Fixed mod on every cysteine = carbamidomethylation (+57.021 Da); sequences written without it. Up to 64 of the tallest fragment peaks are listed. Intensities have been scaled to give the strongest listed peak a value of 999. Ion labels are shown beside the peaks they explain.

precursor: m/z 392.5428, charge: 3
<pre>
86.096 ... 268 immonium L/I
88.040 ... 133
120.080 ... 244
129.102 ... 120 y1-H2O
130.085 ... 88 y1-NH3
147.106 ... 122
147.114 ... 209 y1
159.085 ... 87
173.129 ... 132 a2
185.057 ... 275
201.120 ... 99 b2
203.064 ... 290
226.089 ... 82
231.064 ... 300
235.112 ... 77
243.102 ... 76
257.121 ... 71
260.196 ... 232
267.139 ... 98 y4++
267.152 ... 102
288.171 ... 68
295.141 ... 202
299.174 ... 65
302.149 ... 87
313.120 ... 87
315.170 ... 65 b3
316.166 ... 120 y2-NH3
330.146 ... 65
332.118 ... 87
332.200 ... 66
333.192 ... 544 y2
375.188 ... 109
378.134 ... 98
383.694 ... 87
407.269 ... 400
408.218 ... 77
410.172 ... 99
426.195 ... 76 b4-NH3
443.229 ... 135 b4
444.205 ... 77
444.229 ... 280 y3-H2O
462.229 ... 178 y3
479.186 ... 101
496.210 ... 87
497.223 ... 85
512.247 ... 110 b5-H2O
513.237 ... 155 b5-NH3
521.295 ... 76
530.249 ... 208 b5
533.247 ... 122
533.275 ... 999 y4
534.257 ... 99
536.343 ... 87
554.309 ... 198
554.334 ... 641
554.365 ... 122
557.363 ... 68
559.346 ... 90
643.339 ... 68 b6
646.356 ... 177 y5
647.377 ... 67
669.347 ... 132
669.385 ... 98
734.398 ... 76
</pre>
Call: SLNQSLAEWK (0.99)
PTMs: none; Precursor error: +7.1 ppm; Share of listed intensity explained: 41%; Bonds covered: 8 of 9; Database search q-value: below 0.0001; Order taken from the database: S1-L2

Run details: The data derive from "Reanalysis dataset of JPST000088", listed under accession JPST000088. Species: Homo sapiens. enzyme=trypsin. What were the spectra measured on? TripleTOF 5600.